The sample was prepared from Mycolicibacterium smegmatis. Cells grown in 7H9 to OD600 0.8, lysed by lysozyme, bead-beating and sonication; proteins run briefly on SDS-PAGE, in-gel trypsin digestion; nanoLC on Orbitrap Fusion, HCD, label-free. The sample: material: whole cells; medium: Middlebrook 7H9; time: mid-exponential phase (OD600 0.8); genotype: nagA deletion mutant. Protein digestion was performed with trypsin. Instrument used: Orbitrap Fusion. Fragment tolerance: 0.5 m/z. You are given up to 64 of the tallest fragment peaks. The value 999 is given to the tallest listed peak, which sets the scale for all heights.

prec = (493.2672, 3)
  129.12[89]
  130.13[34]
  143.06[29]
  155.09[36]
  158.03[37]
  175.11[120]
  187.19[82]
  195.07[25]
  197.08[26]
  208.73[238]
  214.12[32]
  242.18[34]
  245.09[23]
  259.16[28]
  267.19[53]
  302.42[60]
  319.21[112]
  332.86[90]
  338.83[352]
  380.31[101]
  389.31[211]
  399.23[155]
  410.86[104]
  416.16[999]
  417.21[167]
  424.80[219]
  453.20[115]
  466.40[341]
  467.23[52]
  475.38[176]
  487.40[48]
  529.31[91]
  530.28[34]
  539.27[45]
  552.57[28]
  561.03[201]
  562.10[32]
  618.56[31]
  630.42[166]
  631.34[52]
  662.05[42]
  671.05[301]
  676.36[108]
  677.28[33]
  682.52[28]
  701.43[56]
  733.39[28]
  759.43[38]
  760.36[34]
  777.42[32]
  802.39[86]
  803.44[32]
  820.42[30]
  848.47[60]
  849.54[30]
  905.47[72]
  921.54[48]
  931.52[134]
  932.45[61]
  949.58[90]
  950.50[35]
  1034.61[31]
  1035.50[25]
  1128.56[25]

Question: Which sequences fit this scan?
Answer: HGRPLDTATIPGSR
Match confidence: 0.99
Not ruled out: nothing close

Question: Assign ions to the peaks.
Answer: 175.11 = y1 | 319.21 = y3 | 416.16 = y4 | 208.73 = y4^2 | 529.31 = y5 | 630.42 = y6 | 701.43 = y7 | 802.39 = y8 | 671.05 = y13^2 | 195.07 = b2 | 676.36 = b6 | 338.83 = b6^2 | 777.42 = b7 | 389.31 = b7^2 | 848.47 = b8 | 424.80 = b8^2 | 949.58 = b9 | 475.38 = b9^2 | 245.09 = y2-NH3 | 399.23 = y4-NH3 | 759.43 = b7-H2O | 380.31 = b7-H2O^2 | 931.52 = b9-H2O | 466.40 = b9-H2O^2 | 417.21 = y4 iso1 | 530.28 = y5 iso1 | 631.34 = y6 iso1 | 677.28 = b6 iso1 | 803.44 = y8 iso1 | 849.54 = b8 iso1 | 932.45 = b9-H2O iso1 | 950.50 = b9 iso1

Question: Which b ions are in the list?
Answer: b2, b6, b7, b8 and b9.

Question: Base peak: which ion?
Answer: m/z 416.16 is y4: the last 4 residues (PGSR), charge 1+.

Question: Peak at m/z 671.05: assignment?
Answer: Ion y13^2 is the peak at m/z 671.05: the last 13 residues (GRPLDTATIPGSR), charge 2+.

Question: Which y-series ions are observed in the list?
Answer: y1, y3, y4, y5, y6, y7, y8 and y13.